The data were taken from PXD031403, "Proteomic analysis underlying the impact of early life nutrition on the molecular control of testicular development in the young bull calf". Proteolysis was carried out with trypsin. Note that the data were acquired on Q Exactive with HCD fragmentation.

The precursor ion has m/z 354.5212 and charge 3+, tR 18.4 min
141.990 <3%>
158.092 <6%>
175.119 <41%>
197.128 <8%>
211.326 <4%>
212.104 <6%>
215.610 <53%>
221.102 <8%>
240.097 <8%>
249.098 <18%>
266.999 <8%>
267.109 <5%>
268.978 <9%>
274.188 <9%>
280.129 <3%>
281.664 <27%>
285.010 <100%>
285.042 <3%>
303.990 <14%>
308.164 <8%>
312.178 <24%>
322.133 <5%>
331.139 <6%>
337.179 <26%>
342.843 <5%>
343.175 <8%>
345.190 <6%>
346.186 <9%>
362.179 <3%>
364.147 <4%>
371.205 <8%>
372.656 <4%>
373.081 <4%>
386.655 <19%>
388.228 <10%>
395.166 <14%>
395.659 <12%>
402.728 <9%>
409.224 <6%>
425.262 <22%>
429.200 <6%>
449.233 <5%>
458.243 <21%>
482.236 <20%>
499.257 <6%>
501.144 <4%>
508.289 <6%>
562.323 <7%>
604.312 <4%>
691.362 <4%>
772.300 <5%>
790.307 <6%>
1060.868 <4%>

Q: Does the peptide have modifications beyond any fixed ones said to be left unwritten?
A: No reportable modification.

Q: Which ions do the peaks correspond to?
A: 175.119: y1; 312.178: y2; 425.262: y3; 562.323: y4; 281.664: y4(2+); 691.362: y5; 346.186: y5(2+); 402.728: y6(2+); 158.092: y1-NH3; 337.179: y5-H2O(2+); 458.243: y7-NH3(2+); 240.097: b2-H2O

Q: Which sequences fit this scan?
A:
#1 EQIEHLHR: 99%

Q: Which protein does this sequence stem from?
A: Nesprin-2 (SYNE2, F1MF78), residues 5895 to 5902; the same sequence is also encoded elsewhere (other genes: 1).